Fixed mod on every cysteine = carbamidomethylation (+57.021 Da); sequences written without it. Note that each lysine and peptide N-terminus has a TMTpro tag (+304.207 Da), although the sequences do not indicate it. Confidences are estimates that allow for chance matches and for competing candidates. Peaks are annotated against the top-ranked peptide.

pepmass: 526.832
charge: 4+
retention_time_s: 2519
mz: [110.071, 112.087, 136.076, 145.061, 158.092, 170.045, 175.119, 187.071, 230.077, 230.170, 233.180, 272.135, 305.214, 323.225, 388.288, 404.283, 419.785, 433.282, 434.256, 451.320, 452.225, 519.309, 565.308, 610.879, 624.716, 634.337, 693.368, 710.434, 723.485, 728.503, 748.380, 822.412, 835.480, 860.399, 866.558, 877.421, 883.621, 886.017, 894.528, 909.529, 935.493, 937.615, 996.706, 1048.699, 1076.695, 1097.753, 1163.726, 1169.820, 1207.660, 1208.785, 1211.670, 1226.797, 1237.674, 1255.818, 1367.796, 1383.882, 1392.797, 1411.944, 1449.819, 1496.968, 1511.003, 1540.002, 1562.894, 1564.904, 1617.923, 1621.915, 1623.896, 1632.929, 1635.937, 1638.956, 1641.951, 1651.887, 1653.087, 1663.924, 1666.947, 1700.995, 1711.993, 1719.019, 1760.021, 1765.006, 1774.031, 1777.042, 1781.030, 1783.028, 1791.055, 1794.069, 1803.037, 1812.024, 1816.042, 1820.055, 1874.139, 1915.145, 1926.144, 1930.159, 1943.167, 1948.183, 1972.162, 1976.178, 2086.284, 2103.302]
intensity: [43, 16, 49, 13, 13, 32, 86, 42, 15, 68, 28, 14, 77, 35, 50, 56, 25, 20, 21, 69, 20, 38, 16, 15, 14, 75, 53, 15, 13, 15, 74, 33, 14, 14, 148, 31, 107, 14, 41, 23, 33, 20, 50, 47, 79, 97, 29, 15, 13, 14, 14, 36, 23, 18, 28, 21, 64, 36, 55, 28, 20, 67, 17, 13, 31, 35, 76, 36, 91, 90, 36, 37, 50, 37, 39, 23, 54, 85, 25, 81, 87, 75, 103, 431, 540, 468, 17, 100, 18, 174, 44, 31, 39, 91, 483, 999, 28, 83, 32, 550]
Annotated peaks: imm(R-NH3) = 112.09; imm(Y) = 136.08; y1-NH3 = 158.09; y1 = 175.12; y2-NH3 = 272.14; cleaved tag = 305.21; y3 = 452.23; y4 = 565.31; y5 = 693.37; y6 = 822.41; y7 = 935.49; b2 = 1169.82; y8 = 1367.80; b4 = 1411.94; b5 = 1540.00; b6 = 1653.09
Top hit: KKLEQLYNR (0.90)
Modifications: only the fixed ones
Backbone bonds with an ion: 7 of 8
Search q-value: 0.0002

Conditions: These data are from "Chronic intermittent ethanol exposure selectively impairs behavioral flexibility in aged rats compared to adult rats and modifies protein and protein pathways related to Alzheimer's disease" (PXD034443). Sample source (organism): Rattus norvegicus. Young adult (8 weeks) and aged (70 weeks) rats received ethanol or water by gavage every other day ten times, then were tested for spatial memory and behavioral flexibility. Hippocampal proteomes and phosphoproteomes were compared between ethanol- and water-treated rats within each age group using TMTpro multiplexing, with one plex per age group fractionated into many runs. Experimental condition: material: hippocampus; time: young adult (8 weeks old at start); tmt mix: ethanol gavage and water gavage rats; fraction: 22. Protein cleavage by trypsin. Acquired on Q Exactive HF.